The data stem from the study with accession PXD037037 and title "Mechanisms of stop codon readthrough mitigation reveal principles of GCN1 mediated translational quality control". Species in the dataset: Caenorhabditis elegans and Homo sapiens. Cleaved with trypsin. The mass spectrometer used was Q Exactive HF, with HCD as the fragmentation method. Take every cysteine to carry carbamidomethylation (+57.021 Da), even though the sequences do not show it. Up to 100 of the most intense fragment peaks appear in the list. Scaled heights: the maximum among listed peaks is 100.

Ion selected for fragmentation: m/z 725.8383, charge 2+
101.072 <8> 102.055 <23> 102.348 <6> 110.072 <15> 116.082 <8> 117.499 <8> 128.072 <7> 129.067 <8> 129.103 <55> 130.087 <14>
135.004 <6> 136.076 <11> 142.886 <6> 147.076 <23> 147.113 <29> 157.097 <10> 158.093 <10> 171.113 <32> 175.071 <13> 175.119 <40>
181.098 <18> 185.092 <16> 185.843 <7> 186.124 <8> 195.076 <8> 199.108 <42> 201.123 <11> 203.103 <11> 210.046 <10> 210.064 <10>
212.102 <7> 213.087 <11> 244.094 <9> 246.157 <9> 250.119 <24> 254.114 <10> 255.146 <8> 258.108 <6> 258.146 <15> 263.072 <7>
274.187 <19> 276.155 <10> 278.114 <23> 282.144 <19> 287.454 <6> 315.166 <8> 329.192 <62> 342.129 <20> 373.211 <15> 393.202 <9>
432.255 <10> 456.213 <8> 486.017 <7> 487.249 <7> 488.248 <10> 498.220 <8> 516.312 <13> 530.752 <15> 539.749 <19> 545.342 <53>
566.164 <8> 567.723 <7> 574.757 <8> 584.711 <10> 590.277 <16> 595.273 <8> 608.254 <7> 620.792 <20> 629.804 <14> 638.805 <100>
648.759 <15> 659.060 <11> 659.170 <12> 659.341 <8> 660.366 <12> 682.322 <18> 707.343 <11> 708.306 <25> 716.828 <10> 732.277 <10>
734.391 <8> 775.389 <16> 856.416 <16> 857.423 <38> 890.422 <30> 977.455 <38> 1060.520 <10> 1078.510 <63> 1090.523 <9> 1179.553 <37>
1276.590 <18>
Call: SSPTTSDDDIREK - near certain
Formula: C57H95N17O27
Monoisotopic mass: 1449.6583 Da
Mass error: +2.6 ppm
Explained intensity: 44%
Bond coverage: 12 of 12
Taxon: Caenorhabditis elegans
Measured neutral mass: 1449.662 Da
Ions assigned: 102.055 (Imm-E) | 129.103 (y(1)-H2O) | 130.087 (y(1)-NH3) | 147.076 (a(2)) | 147.113 (y(1)) | 175.071 (b(2)) | 254.114 (b(3)-H2O) | 258.146 (y(2)-H2O) | 276.155 (y(2)) | 432.255 (y(3)) | 456.213 (b(5)-H2O) | 530.752 (y(9)-H2O++) | 539.749 (y(9)++) | 545.342 (y(4)) | 590.277 (y(10)++) | 629.804 (y(11)-H2O++) | 638.805 (y(11)++) | 660.366 (y(5)) | 682.322 (y(12)++) | 716.828 (precursor-H2O++) | 775.389 (y(6)) | 890.422 (y(7)) | 977.455 (y(8)) | 1078.510 (y(9)) | 1179.553 (y(10)) | 1276.590 (y(11))